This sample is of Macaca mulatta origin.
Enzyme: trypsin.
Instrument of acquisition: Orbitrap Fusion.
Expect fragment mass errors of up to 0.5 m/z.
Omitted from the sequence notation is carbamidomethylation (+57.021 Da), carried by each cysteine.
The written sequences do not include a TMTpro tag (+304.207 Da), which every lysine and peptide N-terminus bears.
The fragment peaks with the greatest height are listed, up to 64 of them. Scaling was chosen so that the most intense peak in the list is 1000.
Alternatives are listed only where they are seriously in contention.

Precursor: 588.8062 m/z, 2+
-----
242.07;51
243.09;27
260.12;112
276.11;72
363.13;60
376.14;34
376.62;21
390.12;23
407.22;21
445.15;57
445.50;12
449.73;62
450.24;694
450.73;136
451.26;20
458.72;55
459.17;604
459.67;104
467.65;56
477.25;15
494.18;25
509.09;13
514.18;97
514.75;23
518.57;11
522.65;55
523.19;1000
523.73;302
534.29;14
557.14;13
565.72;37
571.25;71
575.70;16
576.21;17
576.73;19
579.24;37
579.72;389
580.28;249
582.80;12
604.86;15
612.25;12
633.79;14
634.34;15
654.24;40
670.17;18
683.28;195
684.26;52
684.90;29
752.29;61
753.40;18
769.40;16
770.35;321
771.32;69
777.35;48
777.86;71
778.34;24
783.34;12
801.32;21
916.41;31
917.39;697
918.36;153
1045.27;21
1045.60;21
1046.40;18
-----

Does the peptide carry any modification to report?
No, there is none to report.

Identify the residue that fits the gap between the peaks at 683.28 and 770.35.
The residue mass of serine (S) is 87.03, which matches the gap of 87.07.

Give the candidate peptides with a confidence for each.
AFCSFQI
Estimated confidence: secure

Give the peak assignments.
523.19 is b2; 917.39 is b5; 579.72 is parent-H2O²⁺; 770.35 is b4; 683.28 is b3; 918.36 is b5 13C; 260.12 is y2; 771.32 is b4 13C; 752.29 is b4-H2O; 684.26 is b3 13C; 242.07 is y2-H2O; 654.24 is y5; 376.14 is b1; 494.18 is y4; 390.12 is y3-NH3; 407.22 is y3; 1045.60 is b6; 801.32 is y6; 753.40 is b4-H2O 13C

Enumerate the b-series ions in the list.
b1, b2, b3, b4, b5 and b6.

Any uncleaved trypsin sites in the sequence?
Count: 0.

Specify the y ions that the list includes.
y2, y3, y4, y5 and y6.

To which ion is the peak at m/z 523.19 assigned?
Peak at m/z 523.19, assigned b2: the first 2 residues (AF), charge 1+.